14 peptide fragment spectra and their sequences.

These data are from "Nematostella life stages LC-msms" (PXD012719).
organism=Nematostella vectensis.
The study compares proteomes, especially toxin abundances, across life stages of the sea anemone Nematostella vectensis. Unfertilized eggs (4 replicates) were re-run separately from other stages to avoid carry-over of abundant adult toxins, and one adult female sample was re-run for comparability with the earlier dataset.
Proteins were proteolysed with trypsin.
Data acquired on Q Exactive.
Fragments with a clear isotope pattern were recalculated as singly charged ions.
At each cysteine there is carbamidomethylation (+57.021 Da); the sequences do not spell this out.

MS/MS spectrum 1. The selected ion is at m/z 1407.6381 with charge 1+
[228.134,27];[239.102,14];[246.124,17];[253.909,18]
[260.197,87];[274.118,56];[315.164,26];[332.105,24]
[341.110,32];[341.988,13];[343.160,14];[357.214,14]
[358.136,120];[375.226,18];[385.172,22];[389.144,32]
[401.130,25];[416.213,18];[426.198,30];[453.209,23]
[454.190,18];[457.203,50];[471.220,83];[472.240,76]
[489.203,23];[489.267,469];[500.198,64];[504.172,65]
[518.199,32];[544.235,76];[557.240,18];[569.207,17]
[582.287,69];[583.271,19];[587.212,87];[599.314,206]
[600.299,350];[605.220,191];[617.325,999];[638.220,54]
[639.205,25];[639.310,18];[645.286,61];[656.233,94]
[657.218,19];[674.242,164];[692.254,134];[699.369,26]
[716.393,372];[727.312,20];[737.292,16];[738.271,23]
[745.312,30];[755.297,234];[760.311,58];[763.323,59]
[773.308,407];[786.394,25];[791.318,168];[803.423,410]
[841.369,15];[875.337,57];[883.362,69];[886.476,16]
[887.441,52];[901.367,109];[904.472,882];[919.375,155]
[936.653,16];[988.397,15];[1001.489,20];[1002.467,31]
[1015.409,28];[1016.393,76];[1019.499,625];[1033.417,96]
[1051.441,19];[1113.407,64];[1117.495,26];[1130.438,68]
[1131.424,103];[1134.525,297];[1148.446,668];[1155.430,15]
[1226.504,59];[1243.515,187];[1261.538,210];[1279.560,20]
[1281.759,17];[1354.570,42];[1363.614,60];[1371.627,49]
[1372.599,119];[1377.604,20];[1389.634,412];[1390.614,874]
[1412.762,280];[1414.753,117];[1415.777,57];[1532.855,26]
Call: SWDDTSVQNDLK, 99%
Marked peaks:
ion	m/z
int(VQ)	228.134
a2	246.124
y2	260.197
b2	274.118
int(SVQ)	315.164
int(NDL)	343.160
y3-H2O	357.214
int(QND)	358.136
y3	375.226
b3	389.144
int(TSVQ)	416.213
int(VQND)	457.203
int(QNDL)	471.220
y4	489.267
b4	504.172
b5	605.220
y5	617.325
b6-H2O	674.242
b6	692.254
y6-NH3	699.369
y6	716.393
a7	763.323
b7-H2O	773.308
y7-NH3	786.394
b7	791.318
y7	803.423
y8-NH3	887.441
b8-H2O	901.367
y8	904.472
b8	919.375
y9-H2O	1001.489
y9-NH3	1002.467
b9-H2O	1015.409
b9-NH3	1016.393
y9	1019.499
b9	1033.417
y10-NH3	1117.495
b10-H2O	1130.438
b10-NH3	1131.424
y10	1134.525
b10	1148.446
b11-H2O	1243.515
b11	1261.538
precursor-H2O	1389.634
precursor-NH3	1390.614

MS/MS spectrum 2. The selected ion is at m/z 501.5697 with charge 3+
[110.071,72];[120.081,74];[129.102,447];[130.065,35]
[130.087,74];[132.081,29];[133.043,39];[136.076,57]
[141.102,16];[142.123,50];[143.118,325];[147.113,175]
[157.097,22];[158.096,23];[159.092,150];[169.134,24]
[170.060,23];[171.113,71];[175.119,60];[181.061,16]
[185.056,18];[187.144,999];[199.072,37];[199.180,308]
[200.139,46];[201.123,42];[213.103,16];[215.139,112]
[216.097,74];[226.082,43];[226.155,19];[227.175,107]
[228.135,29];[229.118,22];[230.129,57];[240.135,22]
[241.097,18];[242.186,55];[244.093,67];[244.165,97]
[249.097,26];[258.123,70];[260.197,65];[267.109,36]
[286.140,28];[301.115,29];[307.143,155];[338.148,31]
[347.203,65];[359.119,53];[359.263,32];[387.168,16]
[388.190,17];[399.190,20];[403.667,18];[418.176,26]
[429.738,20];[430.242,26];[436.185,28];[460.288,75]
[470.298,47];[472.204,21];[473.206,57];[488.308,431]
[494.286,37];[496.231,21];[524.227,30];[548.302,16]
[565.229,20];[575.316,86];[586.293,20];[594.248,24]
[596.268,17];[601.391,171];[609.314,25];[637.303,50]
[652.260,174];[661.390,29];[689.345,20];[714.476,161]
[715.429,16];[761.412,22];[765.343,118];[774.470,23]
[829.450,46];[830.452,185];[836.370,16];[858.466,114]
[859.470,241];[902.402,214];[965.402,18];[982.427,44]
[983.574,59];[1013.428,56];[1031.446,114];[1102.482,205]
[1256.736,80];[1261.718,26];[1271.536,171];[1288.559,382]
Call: TIWAEHLSEECK, 99%
Marked peaks:
ion	m/z
imm H	110.071
y1-H2O	129.102
y1-NH3	130.087
imm C(cam)	133.043
y1	147.113
imm W	159.092
a2	187.144
b2	215.139
y2	307.143
int(AEH)	338.148
int(WAE)	387.168
y3-H2O	418.176
y3	436.185
int(WAEH)	524.227
y4	565.229
y5	652.260
y6	765.343
y7	902.402
y8-H2O	1013.428
y8	1031.446
y9	1102.482
y10-NH3	1271.536
y10	1288.559

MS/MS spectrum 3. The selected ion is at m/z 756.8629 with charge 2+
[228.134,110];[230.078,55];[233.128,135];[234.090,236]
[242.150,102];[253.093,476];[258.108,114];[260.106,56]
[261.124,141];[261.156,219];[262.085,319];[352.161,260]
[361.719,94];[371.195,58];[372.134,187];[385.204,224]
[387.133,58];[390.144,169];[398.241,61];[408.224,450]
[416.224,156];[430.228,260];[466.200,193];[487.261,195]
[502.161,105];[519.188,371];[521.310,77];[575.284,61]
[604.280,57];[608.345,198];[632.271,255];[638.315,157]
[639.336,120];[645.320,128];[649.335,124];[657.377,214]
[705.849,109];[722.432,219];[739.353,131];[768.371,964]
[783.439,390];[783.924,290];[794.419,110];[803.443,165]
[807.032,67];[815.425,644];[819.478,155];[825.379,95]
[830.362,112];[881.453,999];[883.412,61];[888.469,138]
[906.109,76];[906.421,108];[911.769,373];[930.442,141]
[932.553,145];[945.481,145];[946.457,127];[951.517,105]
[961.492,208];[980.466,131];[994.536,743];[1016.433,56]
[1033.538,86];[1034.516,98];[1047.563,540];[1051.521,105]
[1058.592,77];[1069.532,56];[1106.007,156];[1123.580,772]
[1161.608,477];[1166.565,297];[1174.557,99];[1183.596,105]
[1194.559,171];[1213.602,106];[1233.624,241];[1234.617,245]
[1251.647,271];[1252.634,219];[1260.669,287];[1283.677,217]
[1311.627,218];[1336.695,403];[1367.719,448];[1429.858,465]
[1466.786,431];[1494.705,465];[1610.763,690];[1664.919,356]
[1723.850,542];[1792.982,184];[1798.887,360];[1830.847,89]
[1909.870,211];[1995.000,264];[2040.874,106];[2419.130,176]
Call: CTQELICSIFNK, 99%
Marked peaks:
ion	m/z
a2	234.090
y2	261.156
b2	262.085
int(QEL)	371.195
b3-H2O	372.134
b3	390.144
y3	408.224
b4-NH3	502.161
b4	519.188
y4	521.310
a5	604.280
y5	608.345
b5	632.271
y6	768.371
y7	881.453
y8	994.536
y9	1123.580
y10-H2O	1233.624
y10-NH3	1234.617
y10	1251.647

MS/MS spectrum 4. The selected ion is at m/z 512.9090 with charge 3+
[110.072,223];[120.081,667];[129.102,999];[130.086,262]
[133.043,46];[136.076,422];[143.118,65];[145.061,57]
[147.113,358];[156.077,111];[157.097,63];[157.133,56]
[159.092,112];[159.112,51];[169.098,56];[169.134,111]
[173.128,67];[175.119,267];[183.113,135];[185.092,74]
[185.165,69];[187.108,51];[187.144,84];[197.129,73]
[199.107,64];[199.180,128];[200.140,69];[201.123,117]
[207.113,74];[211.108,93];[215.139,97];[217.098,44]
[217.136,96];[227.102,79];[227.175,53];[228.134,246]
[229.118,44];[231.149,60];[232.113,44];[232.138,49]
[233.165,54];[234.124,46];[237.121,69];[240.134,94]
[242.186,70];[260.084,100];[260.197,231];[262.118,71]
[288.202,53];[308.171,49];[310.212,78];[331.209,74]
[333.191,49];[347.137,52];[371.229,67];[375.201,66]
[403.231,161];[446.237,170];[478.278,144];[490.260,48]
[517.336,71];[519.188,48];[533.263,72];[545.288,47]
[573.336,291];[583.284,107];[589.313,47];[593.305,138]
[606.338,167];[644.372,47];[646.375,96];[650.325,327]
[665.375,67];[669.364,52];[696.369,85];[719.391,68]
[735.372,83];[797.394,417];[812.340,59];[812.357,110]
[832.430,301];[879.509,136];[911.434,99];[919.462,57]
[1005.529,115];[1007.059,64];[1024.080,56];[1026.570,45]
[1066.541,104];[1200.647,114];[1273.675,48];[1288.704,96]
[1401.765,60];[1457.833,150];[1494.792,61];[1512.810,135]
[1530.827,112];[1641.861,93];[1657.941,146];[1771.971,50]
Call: SGDVCVSPEQFVGR, 99%
Marked peaks:
ion	m/z
imm F	120.081
imm C(cam)	133.043
b2	145.061
y1	175.119
y2	232.138
b3	260.084
y3	331.209
y4	478.278
b5	519.188
y5-NH3	589.313
y5	606.338
y6	735.372
y7	832.430
y8	919.462

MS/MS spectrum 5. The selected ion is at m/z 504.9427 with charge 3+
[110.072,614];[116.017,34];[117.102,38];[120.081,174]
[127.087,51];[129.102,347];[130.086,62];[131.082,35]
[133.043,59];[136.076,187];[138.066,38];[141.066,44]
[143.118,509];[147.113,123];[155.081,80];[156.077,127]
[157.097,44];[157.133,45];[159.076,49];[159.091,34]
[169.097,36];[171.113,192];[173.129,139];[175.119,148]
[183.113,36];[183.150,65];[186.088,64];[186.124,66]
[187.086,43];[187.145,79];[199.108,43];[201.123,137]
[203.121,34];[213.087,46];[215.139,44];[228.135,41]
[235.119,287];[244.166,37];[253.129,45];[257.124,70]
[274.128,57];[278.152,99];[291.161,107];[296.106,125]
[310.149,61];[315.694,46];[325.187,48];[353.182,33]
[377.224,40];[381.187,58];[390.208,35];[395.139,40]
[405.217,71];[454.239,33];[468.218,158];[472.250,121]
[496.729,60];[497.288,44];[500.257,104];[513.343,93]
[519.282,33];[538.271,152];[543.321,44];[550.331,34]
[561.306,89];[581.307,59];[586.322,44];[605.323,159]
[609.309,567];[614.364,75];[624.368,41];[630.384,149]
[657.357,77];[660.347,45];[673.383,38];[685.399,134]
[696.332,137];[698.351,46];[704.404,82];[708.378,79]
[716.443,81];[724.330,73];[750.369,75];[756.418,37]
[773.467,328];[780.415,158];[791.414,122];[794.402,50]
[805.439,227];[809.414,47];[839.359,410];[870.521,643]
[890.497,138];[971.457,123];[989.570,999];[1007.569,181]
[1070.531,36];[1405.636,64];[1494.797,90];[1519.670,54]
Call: SRLDHVTVTSLER, 99%
Marked peaks:
ion	m/z
imm H	110.072
y1	175.119
b7^2+	405.217
b4-H2O	454.239
b4	472.250
y5	605.323
b5	609.309
b6	708.378
b7-H2O	791.414
y7	805.439

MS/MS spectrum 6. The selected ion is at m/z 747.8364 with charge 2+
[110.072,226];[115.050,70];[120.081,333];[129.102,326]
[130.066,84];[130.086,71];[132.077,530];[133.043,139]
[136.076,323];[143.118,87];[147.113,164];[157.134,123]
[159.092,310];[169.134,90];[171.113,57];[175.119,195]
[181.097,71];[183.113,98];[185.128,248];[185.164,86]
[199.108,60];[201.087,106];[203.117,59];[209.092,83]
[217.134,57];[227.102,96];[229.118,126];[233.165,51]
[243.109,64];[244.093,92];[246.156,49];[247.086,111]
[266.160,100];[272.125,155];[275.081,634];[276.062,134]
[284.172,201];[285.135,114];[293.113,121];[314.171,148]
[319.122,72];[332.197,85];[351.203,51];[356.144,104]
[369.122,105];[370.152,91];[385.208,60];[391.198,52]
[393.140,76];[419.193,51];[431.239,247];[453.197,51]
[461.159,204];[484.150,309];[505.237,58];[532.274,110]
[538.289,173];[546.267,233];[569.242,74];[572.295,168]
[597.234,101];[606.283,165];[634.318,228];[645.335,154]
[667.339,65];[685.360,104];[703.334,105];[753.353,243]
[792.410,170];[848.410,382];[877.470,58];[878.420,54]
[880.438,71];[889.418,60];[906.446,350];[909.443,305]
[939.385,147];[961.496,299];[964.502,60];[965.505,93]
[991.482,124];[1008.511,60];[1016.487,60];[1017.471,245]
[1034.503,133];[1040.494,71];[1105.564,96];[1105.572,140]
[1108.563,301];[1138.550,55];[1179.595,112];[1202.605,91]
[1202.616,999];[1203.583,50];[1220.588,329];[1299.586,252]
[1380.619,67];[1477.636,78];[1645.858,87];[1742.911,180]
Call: NCWQNFVDFHK, 99%
Marked peaks:
ion	m/z
imm H	110.072
imm F	120.081
y1-H2O	129.102
y1-NH3	130.086
imm C(cam)	133.043
y1	147.113
imm W	159.092
a2	247.086
y2-H2O	266.160
b2	275.081
y2	284.172
y3	431.239
b3	461.159
y4	546.267
y5	645.335
y6	792.410
y7-NH3	889.418
y7	906.446
y8-H2O	1016.487
y8-NH3	1017.471
y8	1034.503
y9	1220.588
y10	1380.619

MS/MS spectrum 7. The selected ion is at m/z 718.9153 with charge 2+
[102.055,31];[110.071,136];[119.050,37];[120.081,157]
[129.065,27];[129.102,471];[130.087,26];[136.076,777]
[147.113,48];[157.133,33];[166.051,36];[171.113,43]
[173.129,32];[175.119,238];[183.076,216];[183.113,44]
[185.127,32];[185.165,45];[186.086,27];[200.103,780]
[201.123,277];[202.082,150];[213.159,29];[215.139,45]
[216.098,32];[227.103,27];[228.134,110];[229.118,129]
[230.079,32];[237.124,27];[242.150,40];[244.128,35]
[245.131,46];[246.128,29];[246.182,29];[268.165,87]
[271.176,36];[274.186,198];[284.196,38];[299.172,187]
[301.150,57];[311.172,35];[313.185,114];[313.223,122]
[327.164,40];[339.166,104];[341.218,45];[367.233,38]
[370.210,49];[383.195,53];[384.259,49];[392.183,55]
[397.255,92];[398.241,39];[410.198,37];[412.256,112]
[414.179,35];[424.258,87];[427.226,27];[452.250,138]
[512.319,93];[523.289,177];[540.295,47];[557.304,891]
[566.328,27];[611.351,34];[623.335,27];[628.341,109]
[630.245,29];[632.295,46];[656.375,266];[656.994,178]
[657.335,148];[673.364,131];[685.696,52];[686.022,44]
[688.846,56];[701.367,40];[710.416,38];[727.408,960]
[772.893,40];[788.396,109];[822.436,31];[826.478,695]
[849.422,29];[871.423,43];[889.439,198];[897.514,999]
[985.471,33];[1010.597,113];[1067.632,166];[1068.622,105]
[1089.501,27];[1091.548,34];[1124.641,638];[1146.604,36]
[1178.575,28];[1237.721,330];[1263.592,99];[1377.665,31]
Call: AQLGGLAVAVPGEVR, 99%
Marked peaks:
ion	m/z
imm E	102.055
int(LA-CO)	157.133
int(LG)	171.113
y1	175.119
b2-NH3	183.076
int(LA)	185.127
b2	200.103
int(EV-CO)	201.123
int(LGG)	228.134
int(EV)	229.118
int(QL)	242.150
int(AVP)	268.165
y2	274.186
int(LAV)	284.196
int(QLG)	299.172
b3	313.185
int(LGGL)	341.218
int(VAVP)	367.233
b4	370.210
int(VPGE)	383.195
b5-NH3	410.198
b5	427.226
b6-NH3	523.289
y5	557.304
b7	611.351
y6	656.375
b8	710.416
y7	727.408
y8	826.478
y9	897.514
y10	1010.597
y11	1067.632
y12	1124.641
b13-NH3	1146.604
y13	1237.721

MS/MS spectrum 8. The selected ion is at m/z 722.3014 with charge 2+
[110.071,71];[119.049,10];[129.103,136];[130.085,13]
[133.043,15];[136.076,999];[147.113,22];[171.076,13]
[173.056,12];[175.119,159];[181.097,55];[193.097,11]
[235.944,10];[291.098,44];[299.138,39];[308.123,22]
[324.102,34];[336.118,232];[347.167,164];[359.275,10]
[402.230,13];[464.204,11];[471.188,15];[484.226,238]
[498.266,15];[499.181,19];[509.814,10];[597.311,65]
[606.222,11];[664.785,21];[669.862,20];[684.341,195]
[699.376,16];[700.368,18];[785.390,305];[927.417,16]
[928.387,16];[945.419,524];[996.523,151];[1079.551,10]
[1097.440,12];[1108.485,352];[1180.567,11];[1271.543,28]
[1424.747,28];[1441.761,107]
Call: DGYYCTSIHGDR, 99%
Marked peaks:
ion	m/z
imm H	110.071
imm C(cam)	133.043
imm Y	136.076
b2	173.056
y1	175.119
a3	308.123
int(YC)	324.102
b3	336.118
y3	347.167
y8-H2O^2+	464.204
a4	471.188
y4	484.226
b4	499.181
y5	597.311
y11^2+	664.785
y6	684.341
y7	785.390
y8-H2O	927.417
y8-NH3	928.387
y8	945.419
b9	1097.440
y9	1108.485
y10	1271.543

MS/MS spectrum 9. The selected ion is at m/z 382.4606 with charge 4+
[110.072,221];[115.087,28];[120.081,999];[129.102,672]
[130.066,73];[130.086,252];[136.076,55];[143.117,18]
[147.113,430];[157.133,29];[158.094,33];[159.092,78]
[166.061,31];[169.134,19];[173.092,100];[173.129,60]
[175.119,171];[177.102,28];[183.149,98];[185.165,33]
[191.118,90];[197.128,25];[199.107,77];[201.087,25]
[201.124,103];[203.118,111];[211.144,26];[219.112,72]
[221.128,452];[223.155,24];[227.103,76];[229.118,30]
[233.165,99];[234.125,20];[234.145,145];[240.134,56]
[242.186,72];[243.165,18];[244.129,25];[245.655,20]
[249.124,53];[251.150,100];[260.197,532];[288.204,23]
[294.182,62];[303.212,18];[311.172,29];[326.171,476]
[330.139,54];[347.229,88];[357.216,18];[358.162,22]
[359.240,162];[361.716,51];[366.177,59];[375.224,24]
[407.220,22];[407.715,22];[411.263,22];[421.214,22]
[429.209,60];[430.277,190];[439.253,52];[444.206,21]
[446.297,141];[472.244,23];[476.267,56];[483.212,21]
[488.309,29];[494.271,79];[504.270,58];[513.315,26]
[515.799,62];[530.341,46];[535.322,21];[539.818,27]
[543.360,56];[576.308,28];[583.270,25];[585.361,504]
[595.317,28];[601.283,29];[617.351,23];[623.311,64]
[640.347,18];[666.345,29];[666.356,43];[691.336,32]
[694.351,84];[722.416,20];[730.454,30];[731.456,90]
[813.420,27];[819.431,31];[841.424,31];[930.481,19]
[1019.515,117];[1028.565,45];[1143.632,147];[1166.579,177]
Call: TFAEKDLHPLDLK, 99%
Marked peaks:
ion	m/z
imm H	110.072
imm F	120.081
y1-H2O	129.102
y1-NH3	130.086
y1	147.113
a2	221.128
y2-H2O	242.186
b2	249.124
y2	260.197
int(PLD)	326.171
y3-H2O	357.216
y6^2+	361.716
int(DLH)	366.177
y3	375.224
int(PLDL)	439.253
y4	488.309
int(KDLH)	494.271
y9^2+	539.818
y5	585.361
y6	722.416

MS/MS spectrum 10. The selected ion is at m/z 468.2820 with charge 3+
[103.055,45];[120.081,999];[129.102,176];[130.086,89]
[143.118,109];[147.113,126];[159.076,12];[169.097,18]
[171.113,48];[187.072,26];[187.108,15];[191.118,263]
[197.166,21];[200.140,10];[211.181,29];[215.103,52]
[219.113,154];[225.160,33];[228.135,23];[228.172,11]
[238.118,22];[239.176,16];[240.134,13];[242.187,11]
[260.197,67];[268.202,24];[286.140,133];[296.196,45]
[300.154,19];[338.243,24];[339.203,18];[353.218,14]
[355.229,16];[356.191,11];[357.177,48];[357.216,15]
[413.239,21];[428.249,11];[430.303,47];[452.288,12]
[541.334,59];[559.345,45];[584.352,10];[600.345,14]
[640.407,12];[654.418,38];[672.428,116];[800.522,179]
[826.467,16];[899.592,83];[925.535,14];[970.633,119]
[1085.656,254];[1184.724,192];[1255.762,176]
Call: FAVDAVKLEGLLK, 99%
Marked peaks:
ion	m/z
imm F	120.081
y1-H2O	129.102
y1-NH3	130.086
int(AV-CO)	143.118
y1	147.113
int(DA-CO)	159.076
int(AV)	171.113
int(DA)	187.072
int(VD-CO)	187.108
a2	191.118
int(VD)	215.103
b2	219.113
int(VK)	228.172
y2-H2O	242.187
y2	260.197
int(AVD)	286.140
int(LEG)	300.154
int(AVDA)	357.177
int(LEGL)	413.239
int(KLEG)	428.249
y4	430.303
y5-H2O	541.334
y5	559.345
y11-NH3^2+	584.352
y6-H2O	654.418
y6	672.428
y7	800.522
y8	899.592
y9	970.633
y10	1085.656
y11	1184.724
y12	1255.762

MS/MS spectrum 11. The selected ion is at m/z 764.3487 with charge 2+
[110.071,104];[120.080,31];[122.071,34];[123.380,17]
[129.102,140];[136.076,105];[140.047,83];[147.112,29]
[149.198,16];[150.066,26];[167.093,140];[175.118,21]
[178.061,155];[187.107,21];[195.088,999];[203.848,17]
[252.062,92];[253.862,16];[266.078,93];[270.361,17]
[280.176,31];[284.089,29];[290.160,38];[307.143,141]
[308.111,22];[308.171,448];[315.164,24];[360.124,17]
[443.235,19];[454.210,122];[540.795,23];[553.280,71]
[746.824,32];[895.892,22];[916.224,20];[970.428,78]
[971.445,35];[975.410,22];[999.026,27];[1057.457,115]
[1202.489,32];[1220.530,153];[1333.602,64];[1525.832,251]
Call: GHIYSGGSSEVFCK, 99%
Marked peaks:
ion	m/z
imm H	110.071
imm F	120.080
y1-H2O	129.102
imm Y	136.076
y1	147.112
a2	167.093
b2	195.088
a3	280.176
b3-H2O	290.160
y2	307.143
b3	308.171
y3	454.210
y4	553.280
y9	970.428
b10	975.410
y10	1057.457
y11	1220.530
y12	1333.602

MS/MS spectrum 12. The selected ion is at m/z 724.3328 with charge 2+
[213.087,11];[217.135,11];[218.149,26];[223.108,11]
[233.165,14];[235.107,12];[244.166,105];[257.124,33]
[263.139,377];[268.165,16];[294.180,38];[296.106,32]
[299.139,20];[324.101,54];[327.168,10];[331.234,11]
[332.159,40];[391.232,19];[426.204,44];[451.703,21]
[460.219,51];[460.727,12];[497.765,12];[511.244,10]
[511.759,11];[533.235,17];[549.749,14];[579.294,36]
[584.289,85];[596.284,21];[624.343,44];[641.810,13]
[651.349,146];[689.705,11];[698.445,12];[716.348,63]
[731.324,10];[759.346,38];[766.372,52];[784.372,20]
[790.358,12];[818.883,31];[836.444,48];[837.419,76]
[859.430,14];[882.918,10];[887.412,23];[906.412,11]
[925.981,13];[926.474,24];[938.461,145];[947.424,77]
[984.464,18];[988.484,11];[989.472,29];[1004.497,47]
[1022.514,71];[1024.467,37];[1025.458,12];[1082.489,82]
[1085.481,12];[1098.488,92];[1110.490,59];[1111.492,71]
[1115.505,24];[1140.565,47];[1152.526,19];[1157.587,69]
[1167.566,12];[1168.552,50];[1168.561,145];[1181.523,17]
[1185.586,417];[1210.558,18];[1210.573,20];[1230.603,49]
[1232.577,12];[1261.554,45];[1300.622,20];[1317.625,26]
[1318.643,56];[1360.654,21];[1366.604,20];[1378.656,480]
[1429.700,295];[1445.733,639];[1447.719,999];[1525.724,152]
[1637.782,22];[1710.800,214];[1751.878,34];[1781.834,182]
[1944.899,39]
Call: VSYCTADPYFPK, 90%
Marked peaks:
ion	m/z
y2	244.166
b3-H2O	332.159
y3	391.232
y8-H2O^2+	460.727
y9^2+	549.749
y5	651.349
y6	766.372
y7	837.419
y8	938.461
y9	1098.488
y10	1261.554

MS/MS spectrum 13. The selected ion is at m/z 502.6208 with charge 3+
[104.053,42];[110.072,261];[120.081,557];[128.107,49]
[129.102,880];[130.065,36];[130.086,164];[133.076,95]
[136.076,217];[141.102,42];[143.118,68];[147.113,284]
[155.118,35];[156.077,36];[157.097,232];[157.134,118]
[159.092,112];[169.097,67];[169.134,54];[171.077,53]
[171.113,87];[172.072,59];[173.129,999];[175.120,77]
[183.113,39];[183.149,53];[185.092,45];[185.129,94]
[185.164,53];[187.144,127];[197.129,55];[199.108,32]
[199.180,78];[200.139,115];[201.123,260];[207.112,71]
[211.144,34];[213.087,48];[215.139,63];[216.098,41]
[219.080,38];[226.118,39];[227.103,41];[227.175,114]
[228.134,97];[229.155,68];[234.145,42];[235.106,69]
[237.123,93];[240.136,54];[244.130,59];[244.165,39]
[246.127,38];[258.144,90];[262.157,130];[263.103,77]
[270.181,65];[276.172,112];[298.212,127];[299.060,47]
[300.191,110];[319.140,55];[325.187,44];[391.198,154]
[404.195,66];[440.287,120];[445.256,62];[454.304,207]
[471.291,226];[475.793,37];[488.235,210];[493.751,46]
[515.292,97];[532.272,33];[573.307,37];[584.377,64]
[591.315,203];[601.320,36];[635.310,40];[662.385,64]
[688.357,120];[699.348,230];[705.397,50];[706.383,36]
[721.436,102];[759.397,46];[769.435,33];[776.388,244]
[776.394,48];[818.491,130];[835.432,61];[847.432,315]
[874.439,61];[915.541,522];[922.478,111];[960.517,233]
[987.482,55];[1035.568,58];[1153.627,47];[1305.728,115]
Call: SIFKDPPHLPVQK, 99%
Marked peaks:
ion	m/z
imm H	110.072
imm F	120.081
y1-H2O	129.102
y1-NH3	130.086
y1	147.113
a2	173.129
b2-H2O	183.113
b2	201.123
y2-NH3	258.144
int(PVQ)	325.187
int(FKD)	391.198
int(PPHL)	445.256
y4	471.291
b5-H2O	573.307
y5	584.377
b5	591.315
y6	721.436
y7	818.491
y8	915.541
b8	922.478
b9	1035.568
y11	1305.728

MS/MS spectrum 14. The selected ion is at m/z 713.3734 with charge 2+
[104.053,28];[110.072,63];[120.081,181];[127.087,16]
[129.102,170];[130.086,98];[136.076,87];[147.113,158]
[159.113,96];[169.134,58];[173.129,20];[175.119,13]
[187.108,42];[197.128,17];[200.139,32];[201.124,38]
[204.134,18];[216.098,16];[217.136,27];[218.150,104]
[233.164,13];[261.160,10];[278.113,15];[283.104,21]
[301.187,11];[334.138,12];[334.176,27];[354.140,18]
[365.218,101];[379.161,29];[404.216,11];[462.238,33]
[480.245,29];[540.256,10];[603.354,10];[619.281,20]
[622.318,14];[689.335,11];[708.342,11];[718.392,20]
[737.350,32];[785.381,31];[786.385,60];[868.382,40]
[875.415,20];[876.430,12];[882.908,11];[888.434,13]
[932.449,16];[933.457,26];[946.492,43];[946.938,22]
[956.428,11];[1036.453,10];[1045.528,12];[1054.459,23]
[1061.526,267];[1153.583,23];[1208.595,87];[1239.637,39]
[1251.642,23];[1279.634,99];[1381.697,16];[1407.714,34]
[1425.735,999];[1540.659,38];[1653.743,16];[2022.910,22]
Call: SVFIRDVEDFAK, 99%
Marked peaks:
ion	m/z
imm F	120.081
y1-H2O	129.102
y1-NH3	130.086
y1	147.113
a2	159.113
b2	187.108
y2-H2O	200.139
y2-NH3	201.124
y2	218.150
int(DFA)	334.138
b3	334.176
y3	365.218
y4-H2O	462.238
y4	480.245
b6	718.392
b8	946.492
b9	1061.526
b10	1208.595
y10	1239.637
a11	1251.642
b11	1279.634
precursor	1425.735